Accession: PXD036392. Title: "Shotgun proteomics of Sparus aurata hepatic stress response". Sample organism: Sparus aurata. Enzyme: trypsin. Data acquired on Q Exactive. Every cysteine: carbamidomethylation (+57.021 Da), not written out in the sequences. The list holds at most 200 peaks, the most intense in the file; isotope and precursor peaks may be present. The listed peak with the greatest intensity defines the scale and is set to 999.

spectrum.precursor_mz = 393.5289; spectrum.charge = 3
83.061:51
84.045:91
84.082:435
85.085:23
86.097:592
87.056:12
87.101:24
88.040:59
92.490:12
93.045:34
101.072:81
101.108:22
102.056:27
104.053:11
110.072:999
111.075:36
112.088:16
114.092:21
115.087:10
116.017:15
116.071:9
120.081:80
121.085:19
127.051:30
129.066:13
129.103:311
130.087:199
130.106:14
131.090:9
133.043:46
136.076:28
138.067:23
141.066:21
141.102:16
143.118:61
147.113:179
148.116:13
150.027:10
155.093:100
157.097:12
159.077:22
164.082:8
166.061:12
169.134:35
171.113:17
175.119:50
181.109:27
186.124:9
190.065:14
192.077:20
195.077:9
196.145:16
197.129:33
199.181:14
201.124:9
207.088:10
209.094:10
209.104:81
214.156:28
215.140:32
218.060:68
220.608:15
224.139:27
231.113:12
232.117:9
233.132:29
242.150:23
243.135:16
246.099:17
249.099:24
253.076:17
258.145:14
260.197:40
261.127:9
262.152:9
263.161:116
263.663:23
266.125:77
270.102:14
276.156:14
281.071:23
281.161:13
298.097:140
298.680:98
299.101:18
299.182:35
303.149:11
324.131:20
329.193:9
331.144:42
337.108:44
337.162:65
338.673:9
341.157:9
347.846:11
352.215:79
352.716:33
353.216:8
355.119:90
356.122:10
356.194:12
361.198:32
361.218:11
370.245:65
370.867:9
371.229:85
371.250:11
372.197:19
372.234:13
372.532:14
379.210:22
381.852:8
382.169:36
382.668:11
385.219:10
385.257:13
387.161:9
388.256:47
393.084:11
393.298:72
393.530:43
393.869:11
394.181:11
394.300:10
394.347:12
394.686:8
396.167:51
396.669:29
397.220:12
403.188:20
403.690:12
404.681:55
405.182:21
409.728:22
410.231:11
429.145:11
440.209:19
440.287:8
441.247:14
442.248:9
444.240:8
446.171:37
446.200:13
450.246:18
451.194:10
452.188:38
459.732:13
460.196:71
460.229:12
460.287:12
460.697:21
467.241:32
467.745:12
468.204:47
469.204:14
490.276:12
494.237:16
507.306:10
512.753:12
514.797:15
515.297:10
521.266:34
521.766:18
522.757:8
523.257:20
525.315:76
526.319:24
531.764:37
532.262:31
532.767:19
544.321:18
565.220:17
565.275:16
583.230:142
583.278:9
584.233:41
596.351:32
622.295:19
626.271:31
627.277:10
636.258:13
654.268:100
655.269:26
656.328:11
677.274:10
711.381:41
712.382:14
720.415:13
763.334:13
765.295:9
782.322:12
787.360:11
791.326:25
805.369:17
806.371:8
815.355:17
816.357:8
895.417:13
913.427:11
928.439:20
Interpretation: HCGLDAHQLK
Est. probability: 99%
PTMs: only the fixed ones
Precursor error: -1.1 ppm
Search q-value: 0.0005
Protein: Electron transfer flavoprotein-ubiquinone oxidoreductase (ETFDH, A0A671VQ53)
Protein positions: 500-509
Order not shown by the fragments: none
Interpreted peaks: 147.113 (y1); 260.197 (y2); 388.256 (y3); 525.315 (y4); 263.161 (y4++); 596.351 (y5); 298.680 (y5++); 711.381 (y6); 356.194 (y6++); 441.247 (y8++); 521.266 (y9++); 347.846 (y9+++); 298.097 (b2); 355.119 (b3); 468.204 (b4); 583.230 (b5); 654.268 (b6); 791.326 (b7); 396.167 (b7++); 460.196 (b8++); 129.103 (y1-H2O); 130.087 (y1-NH3); 370.245 (y3-H2O); 371.229 (y3-NH3); 507.306 (y4-H2O); 512.753 (y9-NH3++); 337.108 (b3-H2O); 565.220 (b5-H2O); 636.258 (b6-H2O); 387.161 (b7-H2O++); 451.194 (b8-H2O++); 270.102 (a2); 440.209 (a4); 626.271 (a6); 763.334 (a7); 393.530 (prec+++); 143.118 (GL-CO internal); 171.113 (GL internal); 181.109 (AH-CO internal); 190.065 (CG-CO internal); 209.104 (AH internal); 214.156 (QL-CO internal); 218.060 (CG internal); 242.150 (QL internal); 266.125 (HQ internal); 324.131 (DAH internal); 331.144 (CGL internal); 337.162 (AHQ internal); 379.210 (HQL internal); 446.171 (CGLD internal); 450.246 (AHQL internal); 452.188 (DAHQ internal); 84.045 (imm(Q-NH3)); 84.082 (imm(K-NH3)); 86.097 (imm(L/I)); 88.040 (imm(D)); 101.072 (imm(Q)); 101.108 (imm(K)); 110.072 (imm(H)); 133.043 (imm(C(cam))); 85.085 (imm(K-NH3) M+1); 87.101 (imm(L/I) M+1); 111.075 (imm(H) M+1); 130.106 (y1-H2O M+1); 131.090 (y1-NH3 M+1); 148.116 (y1 M+1); 263.663 (y4++ M+1); 299.101 (b2 M+1); 299.182 (y5++ M+1); 356.122 (b3 M+1); 371.250 (y3-H2O M+1); 372.234 (y3-NH3 M+1); 396.669 (b7++ M+1); 460.697 (b8++ M+1); 469.204 (b4 M+1); 521.766 (y9++ M+1); 526.319 (y4 M+1); 584.233 (b5 M+1); 627.277 (a6 M+1); 655.269 (b6 M+1); 712.382 (y6 M+1)